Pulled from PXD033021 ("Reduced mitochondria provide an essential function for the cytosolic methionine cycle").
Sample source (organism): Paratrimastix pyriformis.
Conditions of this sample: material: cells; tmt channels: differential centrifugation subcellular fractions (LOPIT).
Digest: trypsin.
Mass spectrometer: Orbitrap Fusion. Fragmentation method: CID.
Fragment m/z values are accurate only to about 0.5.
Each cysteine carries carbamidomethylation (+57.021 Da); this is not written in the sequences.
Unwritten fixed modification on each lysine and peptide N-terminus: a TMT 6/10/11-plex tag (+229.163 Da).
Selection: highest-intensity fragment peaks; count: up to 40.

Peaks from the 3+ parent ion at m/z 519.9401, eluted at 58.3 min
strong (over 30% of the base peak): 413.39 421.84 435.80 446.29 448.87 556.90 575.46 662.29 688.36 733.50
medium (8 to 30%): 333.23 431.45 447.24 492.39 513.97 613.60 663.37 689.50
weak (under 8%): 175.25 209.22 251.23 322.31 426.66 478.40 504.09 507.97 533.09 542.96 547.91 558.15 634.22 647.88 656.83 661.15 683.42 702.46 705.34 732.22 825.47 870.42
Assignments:
175.25  y1
333.23  y3
413.39  y7^2
435.80  b6^2
446.29  y4 or b2
448.87  y8^2
492.39  b7^2
556.90  b8^2 or y10^2
575.46  y5
613.60  b9^2
647.88  b10-18^2
656.83  b10^2
662.29  b4
663.37  b4 M+1
683.42  b11-18^2
688.36  y6
689.50  y6 M+1
705.34  a5
733.50  b5
825.47  y7
870.42  b6
Peptide: TDSEAHLELSAR, very strong
Chemical formula: C62[13C]4H109N18[15N]O24; Calculated mass: 1556.7997 Da; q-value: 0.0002; Precursor neutral mass: 1556.798 Da; Residues whose order the peaks leave open: T1-E4, E8-L9